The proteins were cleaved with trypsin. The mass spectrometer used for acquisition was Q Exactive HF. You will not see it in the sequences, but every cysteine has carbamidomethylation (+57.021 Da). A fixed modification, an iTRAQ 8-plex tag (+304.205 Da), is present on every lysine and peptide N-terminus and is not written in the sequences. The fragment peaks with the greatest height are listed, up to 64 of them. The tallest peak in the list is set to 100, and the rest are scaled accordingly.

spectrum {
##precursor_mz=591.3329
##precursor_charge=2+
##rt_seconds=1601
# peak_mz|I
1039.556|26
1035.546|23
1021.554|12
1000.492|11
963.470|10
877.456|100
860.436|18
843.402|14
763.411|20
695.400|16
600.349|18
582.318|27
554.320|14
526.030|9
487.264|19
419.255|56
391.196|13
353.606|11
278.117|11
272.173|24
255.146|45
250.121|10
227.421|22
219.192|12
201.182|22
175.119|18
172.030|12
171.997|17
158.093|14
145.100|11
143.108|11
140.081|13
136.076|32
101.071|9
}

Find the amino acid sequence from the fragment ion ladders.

In neutral form, the 2+ precursor at m/z 591.3329 has a mass of 1180.651 Da.

Series: y; read from: C-terminus; start: water plus a proton (19.018):
y1 175.119: +156.101 = R
y2 272.173: +97.054 = P
y4 487.264: +215.091 = possibly N + T, or Q + S
y5 600.349: +113.085 = L/I
y6 763.411: +163.062 = Y
Last y ion to whole peptide (MH+): 418.25 = N with the terminal +304.21

From a start of one proton (1.007), the b ions read from the N-terminal end:
b1 419.255: +418.248 = N with the terminal +304.21
b2 582.318: +163.063 = Y
b3 695.400: +113.082 = L/I

The steps fix NYL<215.091>PR, where a mass stands for residues that they leave open. Any L could be I.

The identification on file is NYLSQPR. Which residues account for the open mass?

215.091: SQ, 215.091 by calculation
Peptide mass: 1180.651 Da (calculated).

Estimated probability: 98%
Fragment annotation: 175.12 y1 +R, 272.17 y2 +P, 487.26 y4 +SQ, 600.35 y5 +L, 763.41 y6 +Y, 419.26 b1 +N, 582.32 b2 +Y, 695.40 b3 +L, 158.09 y1-NH3, 255.15 y2-NH3, 554.32 a2, 101.07 immonium Q, 136.08 immonium Y